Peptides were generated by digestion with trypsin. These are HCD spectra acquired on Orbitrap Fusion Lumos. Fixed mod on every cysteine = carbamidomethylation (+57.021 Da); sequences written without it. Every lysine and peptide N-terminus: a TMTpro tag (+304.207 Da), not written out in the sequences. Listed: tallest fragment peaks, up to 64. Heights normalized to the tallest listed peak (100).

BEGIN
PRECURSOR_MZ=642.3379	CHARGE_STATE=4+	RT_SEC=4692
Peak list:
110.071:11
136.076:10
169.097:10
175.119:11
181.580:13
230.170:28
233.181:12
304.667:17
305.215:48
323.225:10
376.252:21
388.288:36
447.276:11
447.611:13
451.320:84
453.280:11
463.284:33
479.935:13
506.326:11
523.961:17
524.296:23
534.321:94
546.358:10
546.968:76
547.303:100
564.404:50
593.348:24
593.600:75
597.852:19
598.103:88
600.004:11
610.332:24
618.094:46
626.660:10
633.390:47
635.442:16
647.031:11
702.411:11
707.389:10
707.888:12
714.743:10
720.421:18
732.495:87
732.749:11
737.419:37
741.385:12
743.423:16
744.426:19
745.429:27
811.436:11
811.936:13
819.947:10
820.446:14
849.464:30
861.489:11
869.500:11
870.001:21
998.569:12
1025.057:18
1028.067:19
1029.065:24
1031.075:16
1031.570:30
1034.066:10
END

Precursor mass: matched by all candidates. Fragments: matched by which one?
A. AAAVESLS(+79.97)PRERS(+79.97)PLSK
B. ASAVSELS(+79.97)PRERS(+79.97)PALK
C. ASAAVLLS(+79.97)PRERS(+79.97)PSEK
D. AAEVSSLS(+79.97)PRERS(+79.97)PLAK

B, sequence ASAVSELS(+79.97)PRERS(+79.97)PALK.

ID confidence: confident, 99%
Interpreted peaks: 451.320 -> y1; 564.404 -> y2; 635.442 -> y3; 732.495 -> y4; 479.935 -> y9³⁺; 376.252 -> b1; 463.284 -> b2; 534.321 -> b3; 633.390 -> b4; 720.421 -> b5; 849.464 -> b6; 702.411 -> b5-H2O; 1031.570 -> b8-H3PO4; 707.389 -> b11-H3PO4²⁺; 506.326 -> a3; 305.215 -> cleaved tag; 707.888 -> b11-H3PO4²⁺ M+1